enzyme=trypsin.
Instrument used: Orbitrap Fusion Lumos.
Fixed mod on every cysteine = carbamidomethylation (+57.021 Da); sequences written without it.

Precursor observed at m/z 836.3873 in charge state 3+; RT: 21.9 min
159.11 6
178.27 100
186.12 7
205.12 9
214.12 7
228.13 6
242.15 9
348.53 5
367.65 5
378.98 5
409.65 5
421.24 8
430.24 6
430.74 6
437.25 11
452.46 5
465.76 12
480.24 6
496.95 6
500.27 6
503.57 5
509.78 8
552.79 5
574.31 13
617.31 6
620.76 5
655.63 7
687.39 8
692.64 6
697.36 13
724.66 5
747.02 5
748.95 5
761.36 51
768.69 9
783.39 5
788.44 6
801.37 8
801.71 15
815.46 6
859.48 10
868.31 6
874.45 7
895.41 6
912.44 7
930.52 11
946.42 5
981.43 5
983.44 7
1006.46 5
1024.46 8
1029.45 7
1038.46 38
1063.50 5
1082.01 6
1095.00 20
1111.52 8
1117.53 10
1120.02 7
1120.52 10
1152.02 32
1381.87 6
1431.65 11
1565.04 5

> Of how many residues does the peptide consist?
Length: 23 residues.

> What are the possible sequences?
SVIHHLTAASSEM[Oxidation]DEEHGQLNVS - 0.90 / SVIHHLTAASSEMDEEH[Oxidation]GQLNVS - 0.05
Positional isomers that this scan does not fully resolve.

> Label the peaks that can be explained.
205.12 y2, 437.25 b4, 574.31 b5, 687.39 b6, 788.44 b7, 859.48 b8, 430.24 b8++, 930.52 b9, 465.76 b9++, 552.79 b11++, 1038.46 b19++, 1095.00 b20++, 1152.02 b21++, 421.24 b8-H2O++, 500.27 b10-H2O++, 1029.45 b19-H2O++, 159.11 a2, 430.74 b8++ isotope

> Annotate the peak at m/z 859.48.
m/z 859.48 is assigned as b8, that is, the first 8 residues (SVIHHLTA), charge 1+.

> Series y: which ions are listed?
y2.